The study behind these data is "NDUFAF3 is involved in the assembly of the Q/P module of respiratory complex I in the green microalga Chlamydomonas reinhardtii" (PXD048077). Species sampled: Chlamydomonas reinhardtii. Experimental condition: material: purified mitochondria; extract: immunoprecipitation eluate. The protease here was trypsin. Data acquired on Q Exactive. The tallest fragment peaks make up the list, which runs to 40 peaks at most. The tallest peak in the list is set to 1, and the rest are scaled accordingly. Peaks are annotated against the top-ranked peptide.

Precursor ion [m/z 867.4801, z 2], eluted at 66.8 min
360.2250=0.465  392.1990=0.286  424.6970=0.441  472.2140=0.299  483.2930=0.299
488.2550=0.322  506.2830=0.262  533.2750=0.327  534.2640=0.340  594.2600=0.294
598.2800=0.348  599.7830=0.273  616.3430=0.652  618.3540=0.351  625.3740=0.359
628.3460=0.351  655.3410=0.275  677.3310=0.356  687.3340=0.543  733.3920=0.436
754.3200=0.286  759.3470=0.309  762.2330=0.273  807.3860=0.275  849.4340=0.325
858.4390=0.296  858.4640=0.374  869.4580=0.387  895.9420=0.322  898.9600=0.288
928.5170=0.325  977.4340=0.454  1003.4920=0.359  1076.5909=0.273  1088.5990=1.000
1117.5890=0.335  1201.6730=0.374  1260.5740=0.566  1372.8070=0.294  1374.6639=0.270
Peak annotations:
360.2250 y3
533.2750 b6
628.3460 b7-H2O
733.3920 b8
858.4640 precursor-H2O++
1088.5990 y11
1117.5890 b12
1201.6730 y12
ID: YGAAGLLSGDVLTGVVNK
Estimated probability: 90%
Modified residues: none; Molecular formula: C77H128N20O25; Calculated monoisotopic mass: 1732.9359 Da; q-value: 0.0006; Protein's organism: Chlamydomonas reinhardtii; Precursor neutral mass: 1732.946 Da; Residues whose order the peaks leave open: Y1-L6, G9-L12, T13-V15, V16-K18